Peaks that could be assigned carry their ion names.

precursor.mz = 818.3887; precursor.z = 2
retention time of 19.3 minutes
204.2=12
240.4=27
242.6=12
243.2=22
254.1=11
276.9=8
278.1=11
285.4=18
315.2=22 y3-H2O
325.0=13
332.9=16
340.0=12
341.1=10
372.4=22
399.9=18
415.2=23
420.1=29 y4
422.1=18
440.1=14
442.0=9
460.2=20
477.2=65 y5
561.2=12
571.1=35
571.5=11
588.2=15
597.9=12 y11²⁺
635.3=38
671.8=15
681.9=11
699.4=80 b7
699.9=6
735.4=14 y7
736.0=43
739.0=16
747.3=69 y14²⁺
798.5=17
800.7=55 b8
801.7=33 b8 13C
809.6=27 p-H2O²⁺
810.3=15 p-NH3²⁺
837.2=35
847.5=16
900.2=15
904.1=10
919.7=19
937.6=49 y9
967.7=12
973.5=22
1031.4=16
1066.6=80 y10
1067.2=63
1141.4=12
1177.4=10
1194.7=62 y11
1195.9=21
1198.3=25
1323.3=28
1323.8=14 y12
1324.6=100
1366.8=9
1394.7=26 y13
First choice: AAVAEKETTEEGSGEK
Est. probability: 99%
Calculated monoisotopic mass: 1634.7635 Da | Precursor neutral mass: 1634.763 Da | Cleavage: one end was not made by the enzyme | Order taken from the database: S13-K16

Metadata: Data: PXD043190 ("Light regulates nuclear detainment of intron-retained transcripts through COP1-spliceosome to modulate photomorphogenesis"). Species of origin: Arabidopsis thaliana. Experimental condition: genotype: DCS6 overexpression (YFP tag); treatment: immunoprecipitation bait DCS6 (YFP tag). Proteins were subjected to digestion with trypsin. Mass spectrometer: Orbitrap Fusion. Fragmentation method: HCD. Fragment tolerance: 0.5 m/z.